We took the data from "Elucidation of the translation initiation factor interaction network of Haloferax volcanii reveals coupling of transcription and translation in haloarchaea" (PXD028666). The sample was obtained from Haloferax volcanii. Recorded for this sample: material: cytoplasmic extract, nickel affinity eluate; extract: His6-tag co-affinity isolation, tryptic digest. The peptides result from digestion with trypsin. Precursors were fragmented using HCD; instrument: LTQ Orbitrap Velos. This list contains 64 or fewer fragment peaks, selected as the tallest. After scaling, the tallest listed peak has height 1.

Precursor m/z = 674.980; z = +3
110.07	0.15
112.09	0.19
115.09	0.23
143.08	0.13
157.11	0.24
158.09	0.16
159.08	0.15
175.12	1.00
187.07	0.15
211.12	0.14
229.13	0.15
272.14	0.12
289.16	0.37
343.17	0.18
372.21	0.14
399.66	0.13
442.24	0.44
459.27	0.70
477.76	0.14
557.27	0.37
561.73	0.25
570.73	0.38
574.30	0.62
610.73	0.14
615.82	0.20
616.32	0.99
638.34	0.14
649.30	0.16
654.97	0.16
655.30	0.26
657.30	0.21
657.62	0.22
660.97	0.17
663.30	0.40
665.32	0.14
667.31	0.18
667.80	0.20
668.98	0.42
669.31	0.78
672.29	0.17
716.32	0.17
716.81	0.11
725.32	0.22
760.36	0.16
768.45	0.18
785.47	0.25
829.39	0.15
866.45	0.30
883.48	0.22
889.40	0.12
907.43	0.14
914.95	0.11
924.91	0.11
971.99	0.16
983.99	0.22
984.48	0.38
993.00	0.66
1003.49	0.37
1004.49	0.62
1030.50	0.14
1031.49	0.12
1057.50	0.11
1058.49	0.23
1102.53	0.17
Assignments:
y1 175.12
precursor-NH3+++ 669.31
y5 459.27
y6 574.30
b8++ 442.24
precursor-H2O+++ 668.98
y12++ 570.73
y6-NH3 557.27
b8-NH3 866.45
y12-H2O++ 561.73
b2++ 157.11
internal AA-CO 115.09
b14++ 725.32
b8 883.48
b13++ 667.80
Imm-R-NH3 112.09
b7 768.45
y7-NH3 672.29
b14-H2O++ 716.32
y8 760.36
y1-NH3 158.09
internal DA-CO 159.08
y2-NH3 229.13
internal DA 187.07
b9++ 477.76
b6-NH3 638.34
internal AA 143.08
b18++ 889.40
b14-NH3++ 716.81
b19++ 924.91
Leading candidate: RRAEAAIDAAAEADDAAAAR, carrying a calcium ion in place of two protons (+37.947 Da) at an undetermined site
Confidence: 90%
Runners-up: none